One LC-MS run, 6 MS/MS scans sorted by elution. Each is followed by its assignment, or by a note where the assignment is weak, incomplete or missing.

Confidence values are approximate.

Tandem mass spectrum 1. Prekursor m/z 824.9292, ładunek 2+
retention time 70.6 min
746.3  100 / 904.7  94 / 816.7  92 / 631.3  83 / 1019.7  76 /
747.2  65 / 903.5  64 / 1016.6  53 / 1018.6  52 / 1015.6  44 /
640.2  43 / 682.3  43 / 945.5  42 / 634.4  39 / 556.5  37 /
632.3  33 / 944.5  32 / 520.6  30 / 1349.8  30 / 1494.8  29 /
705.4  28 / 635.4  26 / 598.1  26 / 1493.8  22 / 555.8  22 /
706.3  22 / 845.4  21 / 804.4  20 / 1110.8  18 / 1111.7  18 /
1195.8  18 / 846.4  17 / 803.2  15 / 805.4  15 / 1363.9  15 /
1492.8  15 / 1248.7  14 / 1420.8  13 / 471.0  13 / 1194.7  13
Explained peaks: 746.3 [b5], 631.3 [b4], 903.5 [y8], 1018.6 [y9], 1015.6 [b8], 634.4 [y5], 632.3 [b4 iso1], 944.5 [b7], 705.4 [y6], 845.4 [b6], 804.4 [y7]
Best candidate: [TMT6plex]-ATNN[Deamidated]DVVAPYAQR
How sure: probable
Mass error: +1.2 ppm; Protein match: Glutamate dehydrogenase (PAPYR_6291, A0ABQ8UHX7); Organism: Paratrimastix pyriformis; Residues whose order the peaks leave open: A1-N4, P9-R13

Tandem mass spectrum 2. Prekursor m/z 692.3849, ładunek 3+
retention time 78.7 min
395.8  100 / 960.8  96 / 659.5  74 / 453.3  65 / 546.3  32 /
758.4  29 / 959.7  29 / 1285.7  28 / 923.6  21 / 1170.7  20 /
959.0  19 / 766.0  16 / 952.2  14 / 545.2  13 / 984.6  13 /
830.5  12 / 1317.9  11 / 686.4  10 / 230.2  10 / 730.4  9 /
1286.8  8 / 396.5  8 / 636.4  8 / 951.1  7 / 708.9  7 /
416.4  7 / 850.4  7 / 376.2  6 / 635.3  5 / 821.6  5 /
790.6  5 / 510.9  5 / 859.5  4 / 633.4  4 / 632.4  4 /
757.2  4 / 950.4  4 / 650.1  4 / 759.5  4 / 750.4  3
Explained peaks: 395.8 [y3++], 659.5 [y8++ or b3], 453.3 [y4++], 546.3 [y6++], 758.4 [b4], 1285.7 [b9], 1170.7 [b8], 766.0 [y10++], 984.6 [b6], 830.5 [y11++], 1317.9 [y8], 686.4 [p-H2O+++], 1286.8 [b9 iso1], 708.9 [y9++], 416.4 [b1], 850.4 [b11++], 821.6 [y11-H2O++], 790.6 [y3], 510.9 [y5++], 757.2 [y10-H2O++], 759.5 [b4 iso1]
Best candidate: [TMT6plex]-WQ[Deamidated]NVPEADDGK[TMT6plex]K[TMT6plex]
How sure: probable
Alternative assignments: [TMT6plex]-WQN[Deamidated]VPEADDGK[TMT6plex]K[TMT6plex] (outside chance)
Positional isomers that this scan does not fully resolve.
Mass error: +1.2 ppm; Residues whose order the peaks leave open: P5-E6, G10-K11

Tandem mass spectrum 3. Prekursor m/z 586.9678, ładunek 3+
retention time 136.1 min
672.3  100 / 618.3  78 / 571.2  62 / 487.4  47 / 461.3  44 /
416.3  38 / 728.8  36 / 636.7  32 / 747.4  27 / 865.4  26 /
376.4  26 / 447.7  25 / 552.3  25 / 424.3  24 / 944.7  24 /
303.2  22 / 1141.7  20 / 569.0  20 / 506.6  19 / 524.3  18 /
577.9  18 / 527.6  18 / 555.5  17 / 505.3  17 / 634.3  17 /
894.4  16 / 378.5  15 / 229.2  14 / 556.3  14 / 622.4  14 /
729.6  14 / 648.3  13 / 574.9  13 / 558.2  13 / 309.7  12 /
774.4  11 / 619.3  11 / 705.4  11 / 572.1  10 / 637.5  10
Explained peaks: 672.3 [b10++], 618.3 [y5], 571.2 [y9++ or b8++], 487.4 [y4], 416.3 [y3], 728.8 [b11++], 636.7 [b9++], 747.4 [y6], 865.4 [b6], 447.7 [y7++], 424.3 [b6-H2O++], 303.2 [y2], 527.6 [y8++], 505.3 [b3], 894.4 [y7], 309.7 [y5++ or b4++], 619.3 [y5 iso1], 705.4 [b5]
Best candidate: [TMT6plex]-GFALSC[Carbamidomethyl]FQ[Deamidated]MALQR
How sure: probable
Mass error: +1.1 ppm; Protein match: Isocitrate dehydrogenase [NADP] (PAPYR_1538, A0ABQ8USP9); Organism: Paratrimastix pyriformis; Residues whose order the peaks leave open: G1-A3, L4-S5, Q12-R13

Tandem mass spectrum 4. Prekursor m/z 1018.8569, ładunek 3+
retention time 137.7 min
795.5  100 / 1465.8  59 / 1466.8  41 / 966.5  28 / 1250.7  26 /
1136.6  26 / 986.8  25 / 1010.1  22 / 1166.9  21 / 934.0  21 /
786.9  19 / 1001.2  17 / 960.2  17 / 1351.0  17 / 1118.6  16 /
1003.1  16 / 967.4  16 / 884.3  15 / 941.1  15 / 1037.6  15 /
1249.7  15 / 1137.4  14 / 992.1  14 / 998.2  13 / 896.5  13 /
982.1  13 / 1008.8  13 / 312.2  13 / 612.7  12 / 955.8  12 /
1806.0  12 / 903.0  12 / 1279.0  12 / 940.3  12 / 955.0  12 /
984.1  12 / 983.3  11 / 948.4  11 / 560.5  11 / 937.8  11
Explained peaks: 795.5 [y14++], 1465.8 [b11], 1466.8 [b11 iso1], 966.5 [y8], 1250.7 [y11], 1136.6 [b8], 986.8 [b16-H2O++], 960.2 [y17++], 1118.6 [b8-H2O], 967.4 [y8 iso1], 1037.6 [b7], 1249.7 [b9], 1137.4 [b8 iso1], 312.2 [y2], 1806.0 [y16], 903.0 [b14++]
Best candidate: [TMT6plex]-LFNC[Carbamidomethyl]N[Deamidated]GTVITDPELGQVIQLQGDHR
How sure: favoured
Alternative assignments: [TMT6plex]-LFN[Deamidated]C[Carbamidomethyl]NGTVITDPELGQVIQLQGDHR (outside chance)
Positional isomers that this scan does not fully resolve.
Protein match: Translation initiation factor SUI1 family protein (PAPYR_11317, A0ABQ8U6V9); Organism: Paratrimastix pyriformis

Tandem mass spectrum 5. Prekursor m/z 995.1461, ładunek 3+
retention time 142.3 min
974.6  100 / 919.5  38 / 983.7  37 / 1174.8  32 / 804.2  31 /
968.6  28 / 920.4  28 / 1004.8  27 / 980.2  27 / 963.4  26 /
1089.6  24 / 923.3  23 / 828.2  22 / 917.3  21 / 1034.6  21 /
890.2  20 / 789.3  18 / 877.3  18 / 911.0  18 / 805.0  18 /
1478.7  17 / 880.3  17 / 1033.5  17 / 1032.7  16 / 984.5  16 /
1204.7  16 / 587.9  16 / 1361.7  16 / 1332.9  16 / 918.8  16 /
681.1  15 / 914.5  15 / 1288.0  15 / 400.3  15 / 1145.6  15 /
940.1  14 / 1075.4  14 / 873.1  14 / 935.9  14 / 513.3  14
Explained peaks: 919.5 [b6], 1174.8 [b9], 804.2 [y6], 920.4 [b6 iso1], 1004.8 [y17++], 1089.6 [y9], 917.3 [y7], 805.0 [y6 iso1], 1478.7 [y12], 1032.7 [y8 or y18++]
Best candidate: [TMT6plex]-FNAQNN[Deamidated]GVVLAM[Oxidation]NQFGDLSHEEFR
How sure: uncertain
Alternative assignments: [TMT6plex]-FNAQN[Deamidated]NGVVLAM[Oxidation]NQFGDLSHEEFR (outside chance); [TMT6plex]-FN[Deamidated]AQNNGVVLAM[Oxidation]NQFGDLSHEEFR (outside chance); [TMT6plex]-FNAQ[Deamidated]NNGVVLAM[Oxidation]NQFGDLSHEEFR (outside chance)
Positional isomers that this scan does not fully resolve.
Protein match: Cysteine proteinase 3 (PAPYR_4422, A0ABQ8UKC4); Organism: Paratrimastix pyriformis

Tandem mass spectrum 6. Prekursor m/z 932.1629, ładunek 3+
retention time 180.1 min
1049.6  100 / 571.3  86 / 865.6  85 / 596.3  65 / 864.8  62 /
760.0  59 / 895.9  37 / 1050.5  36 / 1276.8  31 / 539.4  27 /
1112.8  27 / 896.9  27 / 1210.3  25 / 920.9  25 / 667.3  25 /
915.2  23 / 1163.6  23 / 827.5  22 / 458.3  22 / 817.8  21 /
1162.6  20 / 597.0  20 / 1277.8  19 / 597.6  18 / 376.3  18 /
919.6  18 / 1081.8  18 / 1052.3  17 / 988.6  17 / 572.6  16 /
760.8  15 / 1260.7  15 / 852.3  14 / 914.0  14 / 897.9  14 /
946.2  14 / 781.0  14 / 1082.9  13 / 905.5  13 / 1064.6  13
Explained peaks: 1049.6 [b8], 571.3 [b3], 596.3 [y3], 760.0 [y13++], 1050.5 [b8 iso1], 1276.8 [b10], 539.4 [y2], 1112.8 [y20++], 1210.3 [b22++], 667.3 [y4], 827.5 [b6], 458.3 [b2], 1162.6 [b9], 1277.8 [b10 iso1], 376.3 [y1], 1064.6 [b19++ or y8-NH3]
Best candidate: [TMT6plex]-DLIAGQC[Trioxidation]ALNPLGGLGEDLAGYK[TMT6plex]
How sure: probable
Mass error: +1.6 ppm; Protein match: Lactate dehydrogenase (PAPYR_7734, A0ABQ8UGB2); Organism: Paratrimastix pyriformis; Residues whose order the peaks leave open: D1-L2, A4-Q6, C7-A8, P11-L19

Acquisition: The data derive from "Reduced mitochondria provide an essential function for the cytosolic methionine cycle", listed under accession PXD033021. Sample species: Paratrimastix pyriformis. Sample conditions: material: cells; tmt channels: differential centrifugation subcellular fractions (LOPIT). Digestion enzyme: trypsin. Fragment spectra were generated by CID and measured on Orbitrap Fusion. Expect fragment mass errors of up to 0.5 m/z.